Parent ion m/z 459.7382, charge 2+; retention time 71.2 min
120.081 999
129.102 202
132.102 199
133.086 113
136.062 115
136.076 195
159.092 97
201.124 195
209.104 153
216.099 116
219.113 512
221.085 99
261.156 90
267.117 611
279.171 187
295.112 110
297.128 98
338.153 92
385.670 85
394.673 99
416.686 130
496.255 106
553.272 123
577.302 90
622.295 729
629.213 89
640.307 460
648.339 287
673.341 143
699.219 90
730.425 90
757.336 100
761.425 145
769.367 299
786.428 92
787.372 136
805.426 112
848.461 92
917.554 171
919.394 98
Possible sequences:
1. HATSVGSFL, probability 95%
Elemental formula: C41H63N11O13 | Error: +1.3 ppm | Cleavages seen: 5 of 8 | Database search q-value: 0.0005 | Neutral mass: 917.462 Da | Order not shown by the fragments: H1-A2, T3-V5
Interpreted peaks: 120.081 -> Imm-F, 132.102 -> y_1, 209.104 -> b_2, 279.171 -> y_2, 496.255 -> b_5, 553.272 -> b_6, 622.295 -> b_7-18, 640.307 -> b_7, 769.367 -> b_8-18, 787.372 -> b_8

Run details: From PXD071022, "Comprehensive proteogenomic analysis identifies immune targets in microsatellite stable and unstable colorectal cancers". Species sampled: Homo sapiens. The sample: material: primary tumor tissue (colon); clinical group: gastrointestinal stromal tumor; extract: HLA class I peptides (W6/32 immunoprecipitation). The analysis was done without digesting the sample with a protease. Mass spectrometer used: Orbitrap Ascend.